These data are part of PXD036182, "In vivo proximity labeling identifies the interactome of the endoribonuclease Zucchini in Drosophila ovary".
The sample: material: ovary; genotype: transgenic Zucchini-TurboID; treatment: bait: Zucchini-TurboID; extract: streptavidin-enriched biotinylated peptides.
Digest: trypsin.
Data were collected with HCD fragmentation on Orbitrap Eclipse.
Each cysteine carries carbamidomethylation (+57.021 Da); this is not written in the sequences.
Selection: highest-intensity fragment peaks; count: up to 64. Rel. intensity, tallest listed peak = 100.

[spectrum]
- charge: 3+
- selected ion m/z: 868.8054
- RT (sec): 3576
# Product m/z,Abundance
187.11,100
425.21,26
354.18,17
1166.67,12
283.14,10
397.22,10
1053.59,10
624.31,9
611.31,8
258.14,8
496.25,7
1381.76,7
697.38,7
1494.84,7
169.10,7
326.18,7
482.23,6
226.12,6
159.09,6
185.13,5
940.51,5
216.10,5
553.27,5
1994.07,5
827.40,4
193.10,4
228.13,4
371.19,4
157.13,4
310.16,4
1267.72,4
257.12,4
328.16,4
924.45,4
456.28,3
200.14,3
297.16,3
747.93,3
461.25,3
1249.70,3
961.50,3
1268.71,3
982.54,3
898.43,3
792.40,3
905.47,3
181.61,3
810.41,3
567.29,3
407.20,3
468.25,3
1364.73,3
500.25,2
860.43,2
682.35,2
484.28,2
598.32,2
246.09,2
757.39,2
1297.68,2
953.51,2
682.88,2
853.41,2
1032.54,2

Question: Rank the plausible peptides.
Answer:
1. ALEGINVKDLITNIGSGVGAAPAGGAAPA (99%)

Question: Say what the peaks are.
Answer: y2 = 187.11, internal PAGGAA = 425.21, internal PAGGA = 354.18, b11 = 1166.67, internal PAGG = 283.14, b10 = 1053.59, y8 = 611.31, y3 = 258.14, b13 = 1381.76, b7 = 697.38, b14 = 1494.84, y2-H2O = 169.10, internal PAG = 226.12, b2 = 185.13, b9 = 940.51, internal TN = 216.10, b21 = 1994.07, internal IN = 228.13, b4 = 371.19, a2 = 157.13, b12 = 1267.72, internal AGGA = 257.12, a5 = 456.28, internal IN-CO = 200.14, internal GAAP = 297.16, b14^2 = 747.93, b12-H2O = 1249.70, y11 = 810.41, b13-NH3 = 1364.73, y9 = 682.35, b5 = 484.28, b6 = 598.32, b20-NH3^2 = 953.51, b13-NH3^2 = 682.88